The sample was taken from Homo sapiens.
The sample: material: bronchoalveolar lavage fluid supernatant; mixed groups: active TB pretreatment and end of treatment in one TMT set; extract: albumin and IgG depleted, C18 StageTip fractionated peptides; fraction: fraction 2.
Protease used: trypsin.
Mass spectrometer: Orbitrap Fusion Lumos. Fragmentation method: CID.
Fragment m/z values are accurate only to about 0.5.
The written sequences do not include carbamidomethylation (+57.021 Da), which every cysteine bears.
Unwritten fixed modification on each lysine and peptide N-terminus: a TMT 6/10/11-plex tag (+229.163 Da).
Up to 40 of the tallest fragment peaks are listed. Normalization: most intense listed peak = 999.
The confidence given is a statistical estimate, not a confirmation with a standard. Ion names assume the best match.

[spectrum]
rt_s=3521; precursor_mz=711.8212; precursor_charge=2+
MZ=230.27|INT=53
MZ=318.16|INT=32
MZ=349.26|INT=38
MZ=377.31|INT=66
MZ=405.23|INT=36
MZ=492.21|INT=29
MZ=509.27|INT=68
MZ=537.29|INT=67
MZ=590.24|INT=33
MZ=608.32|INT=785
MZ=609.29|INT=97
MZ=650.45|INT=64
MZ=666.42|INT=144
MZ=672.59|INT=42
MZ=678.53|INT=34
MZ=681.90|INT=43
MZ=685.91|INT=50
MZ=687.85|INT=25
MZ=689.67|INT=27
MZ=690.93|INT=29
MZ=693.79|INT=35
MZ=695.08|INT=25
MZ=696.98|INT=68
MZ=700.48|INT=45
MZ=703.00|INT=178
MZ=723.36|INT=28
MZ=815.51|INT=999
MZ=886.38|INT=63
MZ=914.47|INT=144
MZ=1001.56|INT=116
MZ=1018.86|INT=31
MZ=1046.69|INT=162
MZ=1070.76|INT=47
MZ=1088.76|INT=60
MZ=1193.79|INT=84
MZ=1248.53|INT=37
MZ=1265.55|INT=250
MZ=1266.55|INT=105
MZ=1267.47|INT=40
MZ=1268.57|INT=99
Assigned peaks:
ion	m/z
b4	815.51
y5	608.32
prec-18^2+	703.00
b5	914.47
b6	1001.56
y5 13C	609.29
b2	537.29
b1	377.31
y7	886.38
b3	700.48
a1	349.26
b8	1248.53
y3-17	405.23
y5-18	590.24
y2-17	318.16
y4-17	492.21
y6	723.36
Leading candidate: FCYDVSSCR, probability 0.99
Chemical formula: C57[13C]4H92N15[15N]O19S2
Calculated mass: 1421.6271 Da
Intensity explained: 64%
Backbone bonds with an ion: 7 of 8
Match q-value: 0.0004
Source protein: Protein LEG1 homolog (LEG1, Q6P5S2)
Protein positions: 168-176
Measured neutral mass: 1421.628 Da